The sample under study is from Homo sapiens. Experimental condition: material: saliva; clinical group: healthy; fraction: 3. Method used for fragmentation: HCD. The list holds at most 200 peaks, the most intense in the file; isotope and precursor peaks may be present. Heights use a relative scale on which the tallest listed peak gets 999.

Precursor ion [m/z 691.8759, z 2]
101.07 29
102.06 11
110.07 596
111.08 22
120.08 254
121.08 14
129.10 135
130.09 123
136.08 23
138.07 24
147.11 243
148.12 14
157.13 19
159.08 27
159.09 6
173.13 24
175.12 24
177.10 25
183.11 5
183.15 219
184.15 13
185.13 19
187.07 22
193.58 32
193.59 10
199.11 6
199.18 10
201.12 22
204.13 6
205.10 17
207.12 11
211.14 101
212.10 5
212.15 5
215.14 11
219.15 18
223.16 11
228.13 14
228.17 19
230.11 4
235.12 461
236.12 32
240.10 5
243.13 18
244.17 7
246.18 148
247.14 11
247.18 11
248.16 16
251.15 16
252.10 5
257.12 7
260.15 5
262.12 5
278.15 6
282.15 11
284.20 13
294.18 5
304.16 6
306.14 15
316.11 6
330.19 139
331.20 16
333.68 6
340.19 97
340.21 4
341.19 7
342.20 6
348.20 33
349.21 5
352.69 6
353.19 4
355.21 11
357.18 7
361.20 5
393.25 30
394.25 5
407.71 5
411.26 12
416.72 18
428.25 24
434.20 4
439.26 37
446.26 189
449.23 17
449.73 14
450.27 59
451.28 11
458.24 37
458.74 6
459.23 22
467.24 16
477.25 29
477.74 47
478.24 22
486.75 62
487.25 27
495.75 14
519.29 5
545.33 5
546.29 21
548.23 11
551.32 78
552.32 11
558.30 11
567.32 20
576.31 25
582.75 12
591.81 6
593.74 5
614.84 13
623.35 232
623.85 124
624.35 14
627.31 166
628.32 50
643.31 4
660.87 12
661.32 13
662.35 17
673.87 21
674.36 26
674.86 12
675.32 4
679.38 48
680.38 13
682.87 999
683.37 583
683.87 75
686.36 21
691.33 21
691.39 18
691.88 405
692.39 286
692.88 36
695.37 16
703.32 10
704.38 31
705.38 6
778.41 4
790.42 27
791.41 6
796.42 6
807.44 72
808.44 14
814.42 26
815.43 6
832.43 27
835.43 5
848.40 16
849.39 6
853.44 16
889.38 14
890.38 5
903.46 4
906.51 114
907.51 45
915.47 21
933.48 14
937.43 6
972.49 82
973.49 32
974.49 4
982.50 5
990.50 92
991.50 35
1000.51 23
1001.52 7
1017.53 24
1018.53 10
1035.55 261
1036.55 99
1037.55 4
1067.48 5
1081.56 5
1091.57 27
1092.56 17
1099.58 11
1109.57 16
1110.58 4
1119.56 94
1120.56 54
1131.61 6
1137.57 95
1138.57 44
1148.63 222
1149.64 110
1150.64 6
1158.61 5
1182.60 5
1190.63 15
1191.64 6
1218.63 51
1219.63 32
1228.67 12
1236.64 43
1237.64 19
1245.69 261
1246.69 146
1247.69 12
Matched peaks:
y1 +K: 147.11
y2 +V: 246.18
y3 +F: 393.25
y4 +G: 450.27
y5 +T: 551.32
y6 +Q: 679.38
y7 +Q: 807.44
y8 +V: 906.51
y9 +E: 1035.55
y10 +I: 1148.63
y11 +P: 1245.69
y11^2: 623.35
b2 +HP: 235.12
b3 +I: 348.20
b4 +E: 477.25
b5 +V: 576.31
b6 +Q: 704.38
b6^2: 352.69
b7 +Q: 832.43
b7^2: 416.72
b8 +T: 933.48
b8^2: 467.24
b9 +G: 990.50
b9^2: 495.75
b10 +F: 1137.57
b11 +V: 1236.64
y1-18: 129.10
y1-17: 130.09
y2-18: 228.17
y6-17: 662.35
y9-18: 1017.53
y10-17: 1131.61
y11-17: 1228.67
y11-17^2: 614.84
b3-18: 330.19
b4-18: 459.23
b5-18: 558.30
b6-18: 686.36
b7-18: 814.42
b7-18^2: 407.71
b8-18: 915.47
b8-18^2: 458.24
b9-18: 972.49
b9-18^2: 486.75
b10-18: 1119.56
b11-18: 1218.63
a2: 207.12
a10: 1109.57
p-18^2: 682.87
p^2: 691.88
int TG: 159.08
int GF-28: 177.10
int PI-28: 183.15
int GF: 205.10
int PI: 211.14
int QT-18: 212.10
int IE-28: 215.14
int FV-28: 219.15
int VQ: 228.13
int QT: 230.11
int IE: 243.13
int FV: 247.14
int QQ: 257.12
int GFV: 304.16
int TGF: 306.14
int PIE: 340.19
int IEV: 342.20
int EVQ: 357.18
int QTGF: 434.20
int PIEV: 439.26
int PIEVQ: 567.32
int PIEVQQ: 695.37
immonium Q: 101.07
immonium E: 102.06
immonium H: 110.07
immonium F: 120.08
immonium H M+1: 111.08
immonium F M+1: 121.08
y1 M+1: 148.12
int PI-28 M+1: 184.15
int PI M+1: 212.15
b2 M+1: 236.12
y2 M+1: 247.18
b3-18 M+1: 331.20
int PIE M+1: 341.19
b3 M+1: 349.21
b6^2 M+1: 353.19
y3 M+1: 394.25
y4 M+1: 451.28
b8-18^2 M+1: 458.74
b9-18^2 M+1: 487.25
y5 M+1: 552.32
y11^2 M+1: 623.85
y11^2 M+2: 624.35
y6 M+1: 680.38
p-18^2 M+1: 683.37
p-18^2 M+2: 683.87
b6 M+1: 705.38
y7 M+1: 808.44
b7-18 M+1: 815.43
y8 M+1: 907.51
b9-18 M+1: 973.49
b9-18 M+2: 974.49
b9 M+1: 991.50
y9-18 M+1: 1018.53
y9 M+1: 1036.55
y9 M+2: 1037.55
a10 M+1: 1110.58
b10-18 M+1: 1120.56
b10 M+1: 1138.57
y10 M+1: 1149.64
y10 M+2: 1150.64
b11-18 M+1: 1219.63
b11 M+1: 1237.64
y11 M+1: 1246.69
y11 M+2: 1247.69
Proposed peptide: HPIEVQQTGFVK (high)
Theoretical neutral mass: 1381.7354 Da; Precursor error: +1.3 ppm; Explained intensity: 83%; Protein match: Desmoglein-3 (DSG3, P32926); Residues: 886-897; Protein's organism: Homo sapiens; Neutral mass: 1381.737 Da